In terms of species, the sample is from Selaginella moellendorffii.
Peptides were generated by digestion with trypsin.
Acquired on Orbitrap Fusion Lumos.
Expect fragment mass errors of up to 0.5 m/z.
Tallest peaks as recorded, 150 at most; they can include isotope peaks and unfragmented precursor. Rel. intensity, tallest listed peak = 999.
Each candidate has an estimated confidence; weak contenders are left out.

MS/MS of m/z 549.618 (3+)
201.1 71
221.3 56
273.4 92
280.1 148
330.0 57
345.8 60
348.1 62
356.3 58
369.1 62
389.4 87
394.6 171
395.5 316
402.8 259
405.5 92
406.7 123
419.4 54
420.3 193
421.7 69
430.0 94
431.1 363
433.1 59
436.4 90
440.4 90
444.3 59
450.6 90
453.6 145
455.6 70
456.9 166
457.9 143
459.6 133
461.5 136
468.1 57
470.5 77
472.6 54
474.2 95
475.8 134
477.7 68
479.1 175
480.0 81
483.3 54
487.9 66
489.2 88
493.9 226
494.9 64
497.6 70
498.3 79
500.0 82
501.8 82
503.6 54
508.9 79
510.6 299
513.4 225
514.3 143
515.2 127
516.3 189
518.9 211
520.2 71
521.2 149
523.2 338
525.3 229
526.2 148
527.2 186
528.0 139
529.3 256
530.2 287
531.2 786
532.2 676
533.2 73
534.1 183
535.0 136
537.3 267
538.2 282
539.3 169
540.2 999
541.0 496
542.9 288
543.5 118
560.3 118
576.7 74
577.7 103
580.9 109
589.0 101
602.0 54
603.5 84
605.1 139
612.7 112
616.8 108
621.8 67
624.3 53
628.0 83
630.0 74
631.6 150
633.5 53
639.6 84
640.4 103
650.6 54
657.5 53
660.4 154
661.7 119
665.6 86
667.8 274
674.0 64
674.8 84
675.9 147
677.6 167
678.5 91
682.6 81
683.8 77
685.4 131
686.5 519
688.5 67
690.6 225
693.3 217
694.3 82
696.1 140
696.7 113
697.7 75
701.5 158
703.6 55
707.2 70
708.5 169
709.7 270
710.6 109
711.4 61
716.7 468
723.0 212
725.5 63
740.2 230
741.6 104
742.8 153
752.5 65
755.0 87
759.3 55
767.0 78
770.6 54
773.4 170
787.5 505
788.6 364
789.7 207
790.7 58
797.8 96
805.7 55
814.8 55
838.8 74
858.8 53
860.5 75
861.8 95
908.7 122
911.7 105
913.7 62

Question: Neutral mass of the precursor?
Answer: 1645.832 Da, the result of (m/z minus 1.00728) times 3.

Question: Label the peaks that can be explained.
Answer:
389.4  y3
787.5  y7
394.6  y7^2+
430.0  y8^2+
603.5  y11^2+
543.5  b5
395.5  b7^2+
860.5  b8
431.1  b8^2+
690.6  b6 or y6

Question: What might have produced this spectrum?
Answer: RGDITFVAPDGEEIK
Certainty: 0.85

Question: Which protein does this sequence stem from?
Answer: MBD domain-containing protein (SELMODRAFT_439858, D8R7U5), residues 78 to 92; the same sequence is also encoded elsewhere (other genes: 1).

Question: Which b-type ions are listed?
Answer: b5, b7 and b8.

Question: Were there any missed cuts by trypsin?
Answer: 1 found, after R1.